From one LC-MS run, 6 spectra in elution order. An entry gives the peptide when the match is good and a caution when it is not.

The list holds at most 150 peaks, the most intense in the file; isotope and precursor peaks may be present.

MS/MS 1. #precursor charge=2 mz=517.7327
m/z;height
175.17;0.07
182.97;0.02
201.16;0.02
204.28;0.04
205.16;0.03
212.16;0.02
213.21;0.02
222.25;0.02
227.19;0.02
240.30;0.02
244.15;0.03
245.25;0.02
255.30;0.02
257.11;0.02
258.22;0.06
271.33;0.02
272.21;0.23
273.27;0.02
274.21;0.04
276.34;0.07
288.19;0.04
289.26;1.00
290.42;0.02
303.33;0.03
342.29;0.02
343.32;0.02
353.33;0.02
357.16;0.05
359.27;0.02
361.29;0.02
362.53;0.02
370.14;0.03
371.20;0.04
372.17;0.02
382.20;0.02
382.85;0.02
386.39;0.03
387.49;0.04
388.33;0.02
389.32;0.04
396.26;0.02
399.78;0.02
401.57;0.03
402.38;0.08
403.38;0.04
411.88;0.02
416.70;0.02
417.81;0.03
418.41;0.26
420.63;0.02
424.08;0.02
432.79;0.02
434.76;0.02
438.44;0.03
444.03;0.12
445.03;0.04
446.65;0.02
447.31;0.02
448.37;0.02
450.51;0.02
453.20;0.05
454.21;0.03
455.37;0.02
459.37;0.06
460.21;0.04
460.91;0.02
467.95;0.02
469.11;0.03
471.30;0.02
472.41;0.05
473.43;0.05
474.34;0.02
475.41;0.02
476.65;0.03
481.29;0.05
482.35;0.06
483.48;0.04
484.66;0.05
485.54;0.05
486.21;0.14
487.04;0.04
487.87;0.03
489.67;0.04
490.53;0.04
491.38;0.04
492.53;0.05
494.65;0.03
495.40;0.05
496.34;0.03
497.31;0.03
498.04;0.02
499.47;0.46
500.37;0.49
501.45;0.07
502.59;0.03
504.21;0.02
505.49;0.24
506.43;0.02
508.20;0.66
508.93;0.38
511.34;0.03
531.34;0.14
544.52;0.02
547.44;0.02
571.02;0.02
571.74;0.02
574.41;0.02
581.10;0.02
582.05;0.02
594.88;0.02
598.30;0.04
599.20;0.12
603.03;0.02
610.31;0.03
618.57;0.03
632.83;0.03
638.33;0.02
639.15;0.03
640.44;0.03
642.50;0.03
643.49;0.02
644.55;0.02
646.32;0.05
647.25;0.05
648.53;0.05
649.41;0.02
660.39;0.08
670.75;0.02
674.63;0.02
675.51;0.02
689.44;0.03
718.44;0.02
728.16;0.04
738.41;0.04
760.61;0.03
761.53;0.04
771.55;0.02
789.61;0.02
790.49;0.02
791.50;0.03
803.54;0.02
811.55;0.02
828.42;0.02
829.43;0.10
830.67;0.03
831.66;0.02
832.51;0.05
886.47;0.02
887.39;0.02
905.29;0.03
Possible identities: unknown
Neutral mass: 1033.451 Da

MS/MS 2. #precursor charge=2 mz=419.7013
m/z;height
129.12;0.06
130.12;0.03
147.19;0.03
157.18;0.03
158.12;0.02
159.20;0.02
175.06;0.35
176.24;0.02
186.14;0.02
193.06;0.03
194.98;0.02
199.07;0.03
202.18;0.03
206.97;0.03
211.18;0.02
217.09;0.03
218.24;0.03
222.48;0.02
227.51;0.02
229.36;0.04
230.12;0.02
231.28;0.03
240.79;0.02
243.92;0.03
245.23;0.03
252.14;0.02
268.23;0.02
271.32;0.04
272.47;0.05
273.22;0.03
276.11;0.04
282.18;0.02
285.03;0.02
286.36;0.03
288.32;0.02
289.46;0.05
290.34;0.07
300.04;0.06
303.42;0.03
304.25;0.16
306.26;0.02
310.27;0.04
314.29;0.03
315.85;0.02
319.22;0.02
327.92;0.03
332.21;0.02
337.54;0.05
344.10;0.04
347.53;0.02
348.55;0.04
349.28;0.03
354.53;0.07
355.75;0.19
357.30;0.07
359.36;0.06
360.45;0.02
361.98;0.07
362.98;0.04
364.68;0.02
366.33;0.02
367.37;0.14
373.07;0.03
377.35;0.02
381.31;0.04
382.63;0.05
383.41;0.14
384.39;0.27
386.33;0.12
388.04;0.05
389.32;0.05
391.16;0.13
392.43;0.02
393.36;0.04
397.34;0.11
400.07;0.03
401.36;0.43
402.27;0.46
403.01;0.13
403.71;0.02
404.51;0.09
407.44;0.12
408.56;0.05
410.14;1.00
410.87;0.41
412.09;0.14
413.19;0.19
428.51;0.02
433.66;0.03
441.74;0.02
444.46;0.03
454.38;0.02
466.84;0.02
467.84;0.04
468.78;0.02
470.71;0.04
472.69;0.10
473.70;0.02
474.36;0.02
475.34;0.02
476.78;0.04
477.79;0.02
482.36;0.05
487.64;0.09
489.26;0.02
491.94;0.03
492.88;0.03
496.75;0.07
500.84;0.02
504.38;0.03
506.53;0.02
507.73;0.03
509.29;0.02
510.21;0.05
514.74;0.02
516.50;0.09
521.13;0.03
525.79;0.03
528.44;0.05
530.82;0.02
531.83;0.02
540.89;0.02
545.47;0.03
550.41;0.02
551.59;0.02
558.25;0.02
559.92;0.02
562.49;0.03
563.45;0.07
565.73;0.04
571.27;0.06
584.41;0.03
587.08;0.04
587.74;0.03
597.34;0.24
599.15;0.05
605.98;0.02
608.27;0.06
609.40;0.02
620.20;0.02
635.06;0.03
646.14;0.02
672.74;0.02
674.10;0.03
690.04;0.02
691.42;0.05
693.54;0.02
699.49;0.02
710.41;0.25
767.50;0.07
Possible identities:
* AGLDDYGK	0.90
Neutral mass: 837.388 Da
Interpreted peaks: 147.19 is y1, 355.75 is y6++, 357.30 is b4, 367.37 is y3, 384.39 is y7++, 410.87 is precursor-H2O++, 482.36 is y4, 597.34 is y5, 710.41 is y6, 767.50 is y7

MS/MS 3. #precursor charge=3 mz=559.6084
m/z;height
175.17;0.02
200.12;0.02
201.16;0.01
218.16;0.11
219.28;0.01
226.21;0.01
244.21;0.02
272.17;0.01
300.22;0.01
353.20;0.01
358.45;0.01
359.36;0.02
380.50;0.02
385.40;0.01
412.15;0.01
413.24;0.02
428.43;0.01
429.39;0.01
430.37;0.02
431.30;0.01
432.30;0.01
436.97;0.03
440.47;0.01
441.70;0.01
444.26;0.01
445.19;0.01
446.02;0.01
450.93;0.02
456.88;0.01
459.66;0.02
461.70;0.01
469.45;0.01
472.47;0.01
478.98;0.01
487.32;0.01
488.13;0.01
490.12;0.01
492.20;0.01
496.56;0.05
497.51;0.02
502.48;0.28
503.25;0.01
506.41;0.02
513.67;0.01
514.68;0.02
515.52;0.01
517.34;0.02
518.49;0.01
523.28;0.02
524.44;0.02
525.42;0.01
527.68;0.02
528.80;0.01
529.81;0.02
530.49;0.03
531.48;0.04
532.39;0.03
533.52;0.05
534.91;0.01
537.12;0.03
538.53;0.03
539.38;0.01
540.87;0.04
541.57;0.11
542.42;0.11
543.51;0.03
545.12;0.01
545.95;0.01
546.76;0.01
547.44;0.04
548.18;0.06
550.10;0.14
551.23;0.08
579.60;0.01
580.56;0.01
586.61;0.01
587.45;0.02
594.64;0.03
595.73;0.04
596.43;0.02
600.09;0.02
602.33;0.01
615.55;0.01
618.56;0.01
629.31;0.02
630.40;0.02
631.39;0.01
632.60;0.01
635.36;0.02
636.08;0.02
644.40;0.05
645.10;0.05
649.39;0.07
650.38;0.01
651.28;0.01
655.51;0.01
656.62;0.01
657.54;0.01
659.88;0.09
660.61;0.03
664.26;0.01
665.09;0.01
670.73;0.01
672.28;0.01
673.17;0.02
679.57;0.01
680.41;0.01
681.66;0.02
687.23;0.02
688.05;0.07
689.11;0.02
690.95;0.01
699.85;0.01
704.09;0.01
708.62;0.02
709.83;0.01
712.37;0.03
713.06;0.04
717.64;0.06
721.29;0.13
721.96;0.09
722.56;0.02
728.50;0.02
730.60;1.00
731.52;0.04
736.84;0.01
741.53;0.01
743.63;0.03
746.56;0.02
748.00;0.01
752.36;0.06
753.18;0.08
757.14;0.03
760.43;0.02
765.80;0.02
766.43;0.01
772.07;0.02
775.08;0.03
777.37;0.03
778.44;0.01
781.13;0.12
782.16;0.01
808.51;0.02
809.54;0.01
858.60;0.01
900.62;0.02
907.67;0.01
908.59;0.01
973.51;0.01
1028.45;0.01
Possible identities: none found
Neutral mass: 1675.803 Da

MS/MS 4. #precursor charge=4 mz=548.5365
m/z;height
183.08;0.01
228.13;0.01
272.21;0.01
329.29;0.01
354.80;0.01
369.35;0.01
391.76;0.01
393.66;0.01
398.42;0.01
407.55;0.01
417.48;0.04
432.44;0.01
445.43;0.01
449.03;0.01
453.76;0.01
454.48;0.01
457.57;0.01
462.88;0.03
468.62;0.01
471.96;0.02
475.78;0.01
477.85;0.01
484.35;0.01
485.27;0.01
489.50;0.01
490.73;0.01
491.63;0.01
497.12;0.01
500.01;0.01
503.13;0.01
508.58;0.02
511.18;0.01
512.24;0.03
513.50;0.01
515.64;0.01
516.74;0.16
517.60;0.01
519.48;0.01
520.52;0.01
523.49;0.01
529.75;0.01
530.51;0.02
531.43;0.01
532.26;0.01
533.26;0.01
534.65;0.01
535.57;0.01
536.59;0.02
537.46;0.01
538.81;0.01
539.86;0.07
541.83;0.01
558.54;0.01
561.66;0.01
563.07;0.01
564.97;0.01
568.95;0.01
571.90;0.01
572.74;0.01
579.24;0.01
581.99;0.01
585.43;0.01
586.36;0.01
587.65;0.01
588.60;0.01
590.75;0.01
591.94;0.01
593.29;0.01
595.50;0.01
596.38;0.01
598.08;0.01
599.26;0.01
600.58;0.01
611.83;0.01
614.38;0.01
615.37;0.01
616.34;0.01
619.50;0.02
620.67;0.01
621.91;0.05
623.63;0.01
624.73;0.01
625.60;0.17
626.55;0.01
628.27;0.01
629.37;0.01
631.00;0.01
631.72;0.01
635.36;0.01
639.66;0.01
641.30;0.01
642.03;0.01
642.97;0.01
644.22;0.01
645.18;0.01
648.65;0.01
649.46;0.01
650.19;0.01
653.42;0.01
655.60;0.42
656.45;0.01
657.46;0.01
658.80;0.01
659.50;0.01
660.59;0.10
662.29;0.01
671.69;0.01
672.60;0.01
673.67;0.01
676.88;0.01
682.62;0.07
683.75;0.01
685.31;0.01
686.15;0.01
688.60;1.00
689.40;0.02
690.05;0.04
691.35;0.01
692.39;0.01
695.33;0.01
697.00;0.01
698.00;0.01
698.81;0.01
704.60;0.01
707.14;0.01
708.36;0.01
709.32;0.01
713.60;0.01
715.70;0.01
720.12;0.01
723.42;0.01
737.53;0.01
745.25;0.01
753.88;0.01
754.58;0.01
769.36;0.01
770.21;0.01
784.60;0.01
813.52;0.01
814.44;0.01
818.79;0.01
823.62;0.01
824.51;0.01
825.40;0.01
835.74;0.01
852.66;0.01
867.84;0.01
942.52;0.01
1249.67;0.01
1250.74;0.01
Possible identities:
* GAVTKVEQEPSEIDLYREK	0.90
Neutral mass: 2190.117 Da
Interpreted peaks: 417.48 is y10+++, 462.88 is b9-H2O++, 471.96 is b9++, 621.91 is y15+++, 625.60 is y10++, 655.60 is y16+++, 688.60 is y17+++, 690.05 is y11++

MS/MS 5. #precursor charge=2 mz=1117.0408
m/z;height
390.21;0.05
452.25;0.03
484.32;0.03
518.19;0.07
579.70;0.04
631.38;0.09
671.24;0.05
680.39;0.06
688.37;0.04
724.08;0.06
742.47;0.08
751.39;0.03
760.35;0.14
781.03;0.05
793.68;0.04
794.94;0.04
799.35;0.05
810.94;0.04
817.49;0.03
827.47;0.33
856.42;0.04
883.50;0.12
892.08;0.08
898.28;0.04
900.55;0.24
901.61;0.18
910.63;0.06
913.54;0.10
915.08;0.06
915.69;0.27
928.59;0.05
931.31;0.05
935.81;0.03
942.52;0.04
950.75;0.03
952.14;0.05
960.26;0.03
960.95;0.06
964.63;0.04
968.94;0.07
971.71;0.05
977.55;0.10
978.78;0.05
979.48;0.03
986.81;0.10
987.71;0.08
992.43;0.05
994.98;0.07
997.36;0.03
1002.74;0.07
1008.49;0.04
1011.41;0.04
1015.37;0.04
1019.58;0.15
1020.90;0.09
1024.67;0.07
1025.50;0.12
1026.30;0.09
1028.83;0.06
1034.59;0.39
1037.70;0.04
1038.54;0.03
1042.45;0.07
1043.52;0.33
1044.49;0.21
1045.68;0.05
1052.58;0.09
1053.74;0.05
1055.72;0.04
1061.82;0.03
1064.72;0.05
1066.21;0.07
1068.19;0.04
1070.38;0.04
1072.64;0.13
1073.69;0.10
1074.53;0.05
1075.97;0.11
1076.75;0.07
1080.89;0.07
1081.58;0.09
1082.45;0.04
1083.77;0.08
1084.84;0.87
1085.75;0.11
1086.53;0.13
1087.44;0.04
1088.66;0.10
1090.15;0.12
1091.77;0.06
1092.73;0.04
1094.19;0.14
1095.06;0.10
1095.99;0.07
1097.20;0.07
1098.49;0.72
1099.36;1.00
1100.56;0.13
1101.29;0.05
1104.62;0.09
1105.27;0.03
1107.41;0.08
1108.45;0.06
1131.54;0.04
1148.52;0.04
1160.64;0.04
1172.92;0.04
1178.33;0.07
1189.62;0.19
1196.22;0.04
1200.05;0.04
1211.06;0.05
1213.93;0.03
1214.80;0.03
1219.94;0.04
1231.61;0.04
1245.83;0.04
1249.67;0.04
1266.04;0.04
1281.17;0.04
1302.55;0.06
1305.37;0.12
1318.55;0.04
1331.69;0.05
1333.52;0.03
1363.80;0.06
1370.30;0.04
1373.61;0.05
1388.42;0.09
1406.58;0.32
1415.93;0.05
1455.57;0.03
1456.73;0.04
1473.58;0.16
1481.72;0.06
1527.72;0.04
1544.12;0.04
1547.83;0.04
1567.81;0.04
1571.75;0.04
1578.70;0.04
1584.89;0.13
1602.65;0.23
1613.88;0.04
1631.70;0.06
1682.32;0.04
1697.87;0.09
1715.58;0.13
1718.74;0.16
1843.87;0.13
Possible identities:
* ASPSTASSAGNIM[Oxidation]NTPVLQELE	0.99
Neutral mass: 2232.067 Da
Interpreted peaks: 390.21 is y3, 518.19 is y4, 631.38 is y5, 671.24 is b8-H2O, 760.35 is b9, 799.35 is b10-H2O, 817.49 is b10, 827.47 is y7, 928.59 is y8, 931.31 is b11, 1025.50 is y9-NH3, 1042.45 is y9, 1189.62 is y10, 1302.55 is y11, 1305.37 is b14, 1406.58 is b15, 1473.58 is y13, 1527.72 is y14-NH3, 1584.89 is b17-H2O, 1602.65 is b17, 1631.70 is y15, 1697.87 is b18-H2O, 1715.58 is b18, 1718.74 is y16, 1843.87 is b19

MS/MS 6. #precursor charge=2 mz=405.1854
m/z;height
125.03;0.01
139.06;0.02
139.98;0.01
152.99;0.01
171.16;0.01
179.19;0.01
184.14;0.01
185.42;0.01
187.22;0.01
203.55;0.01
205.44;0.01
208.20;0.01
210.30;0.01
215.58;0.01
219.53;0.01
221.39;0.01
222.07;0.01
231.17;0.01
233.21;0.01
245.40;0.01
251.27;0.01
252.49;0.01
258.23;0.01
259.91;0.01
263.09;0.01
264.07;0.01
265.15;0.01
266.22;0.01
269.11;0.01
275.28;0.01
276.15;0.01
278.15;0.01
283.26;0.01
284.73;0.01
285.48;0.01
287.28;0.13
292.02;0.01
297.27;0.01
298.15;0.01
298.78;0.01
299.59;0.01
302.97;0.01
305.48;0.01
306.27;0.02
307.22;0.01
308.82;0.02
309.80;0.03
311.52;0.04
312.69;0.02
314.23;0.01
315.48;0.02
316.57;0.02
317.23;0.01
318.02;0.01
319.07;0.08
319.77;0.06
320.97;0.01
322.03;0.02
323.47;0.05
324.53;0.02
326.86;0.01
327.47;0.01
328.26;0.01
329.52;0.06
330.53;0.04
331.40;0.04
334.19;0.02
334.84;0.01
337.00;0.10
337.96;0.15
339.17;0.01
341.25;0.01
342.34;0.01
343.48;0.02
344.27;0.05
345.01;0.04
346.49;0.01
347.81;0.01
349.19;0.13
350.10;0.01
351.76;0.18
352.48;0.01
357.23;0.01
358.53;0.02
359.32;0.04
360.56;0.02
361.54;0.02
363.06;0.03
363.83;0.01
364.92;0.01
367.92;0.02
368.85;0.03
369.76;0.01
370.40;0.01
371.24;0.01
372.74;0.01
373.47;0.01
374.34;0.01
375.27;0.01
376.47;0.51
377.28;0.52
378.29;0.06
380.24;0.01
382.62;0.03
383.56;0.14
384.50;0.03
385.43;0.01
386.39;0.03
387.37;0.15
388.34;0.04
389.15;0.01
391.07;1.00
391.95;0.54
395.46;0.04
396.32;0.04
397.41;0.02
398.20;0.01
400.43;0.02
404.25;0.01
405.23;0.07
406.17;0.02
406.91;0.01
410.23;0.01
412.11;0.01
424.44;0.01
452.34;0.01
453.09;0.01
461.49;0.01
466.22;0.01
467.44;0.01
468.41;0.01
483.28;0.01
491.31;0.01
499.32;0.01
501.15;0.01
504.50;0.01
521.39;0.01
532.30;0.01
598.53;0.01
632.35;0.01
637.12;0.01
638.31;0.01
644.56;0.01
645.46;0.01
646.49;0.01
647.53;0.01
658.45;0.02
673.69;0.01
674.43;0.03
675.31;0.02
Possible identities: no confident match
Neutral mass: 808.356 Da

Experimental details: Species of origin: Magallana gigas. Recorded for this sample: material: gill mitochondria. Proteolysis was carried out with trypsin. Fragmentation was carried out by CID. Fragment masses are of low resolution, good to about 0.5 m/z.